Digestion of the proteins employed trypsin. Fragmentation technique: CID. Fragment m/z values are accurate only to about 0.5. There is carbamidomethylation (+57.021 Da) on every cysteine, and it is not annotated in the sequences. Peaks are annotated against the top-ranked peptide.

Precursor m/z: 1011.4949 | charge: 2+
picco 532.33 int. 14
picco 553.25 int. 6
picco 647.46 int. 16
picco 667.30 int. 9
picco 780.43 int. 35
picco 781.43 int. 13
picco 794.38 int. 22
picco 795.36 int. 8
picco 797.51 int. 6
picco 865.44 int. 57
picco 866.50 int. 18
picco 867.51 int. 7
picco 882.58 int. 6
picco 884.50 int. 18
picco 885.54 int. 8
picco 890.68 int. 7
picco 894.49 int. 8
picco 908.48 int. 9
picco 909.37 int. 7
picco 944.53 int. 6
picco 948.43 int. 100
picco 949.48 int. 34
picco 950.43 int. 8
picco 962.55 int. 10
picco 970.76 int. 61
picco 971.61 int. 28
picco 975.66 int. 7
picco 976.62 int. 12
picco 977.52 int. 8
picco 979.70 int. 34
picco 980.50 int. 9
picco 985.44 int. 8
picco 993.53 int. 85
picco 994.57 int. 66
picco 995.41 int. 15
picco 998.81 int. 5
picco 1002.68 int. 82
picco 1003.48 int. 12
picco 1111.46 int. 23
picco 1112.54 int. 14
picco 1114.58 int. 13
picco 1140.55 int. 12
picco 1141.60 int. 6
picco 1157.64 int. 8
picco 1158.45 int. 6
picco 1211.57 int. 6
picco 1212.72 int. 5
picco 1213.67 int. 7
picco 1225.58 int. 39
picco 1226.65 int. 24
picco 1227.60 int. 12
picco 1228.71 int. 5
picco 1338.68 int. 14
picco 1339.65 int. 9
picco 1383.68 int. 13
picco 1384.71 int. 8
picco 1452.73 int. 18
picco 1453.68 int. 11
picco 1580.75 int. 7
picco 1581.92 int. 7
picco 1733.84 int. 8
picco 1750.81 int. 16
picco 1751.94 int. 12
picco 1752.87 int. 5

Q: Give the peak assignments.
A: {"532.33": "y4", "647.46": "y5 +D", "794.38": "y6 +M[+15.9949]", "865.44": "y7 +A", "1111.46": "y9 +VF", "1225.58": "y10 +N", "1338.68": "y11 +L", "1452.73": "y12 +N", "1580.75": "y13 +Q", "797.51": "b7", "1157.64": "b10 +NVF", "1228.71": "b11 +A", "1750.81": "b15", "553.25": "b5-NH3", "667.30": "b6-NH3", "780.43": "b7-NH3", "894.49": "b8-NH3", "993.53": "b9-NH3", "1140.55": "b10-NH3", "1211.57": "b11-NH3", "1733.84": "b15-NH3", "1002.68": "parent-H2O++", "781.43": "b7-NH3 M+1", "795.36": "y6 M+1", "866.50": "y7 M+1", "994.57": "b9-NH3 M+1", "1112.54": "y9 M+1", "1141.60": "b10-NH3 M+1", "1158.45": "b10 M+1", "1212.72": "b11-NH3 M+1", "1226.65": "y10 M+1", "1339.65": "y11 M+1", "1453.68": "y12 M+1", "1581.92": "y13 M+1", "1751.94": "b15 M+1"}

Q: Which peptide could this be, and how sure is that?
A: QLAEQNLNVFAM[+15.9949]DM[+15.9949]IPR, secure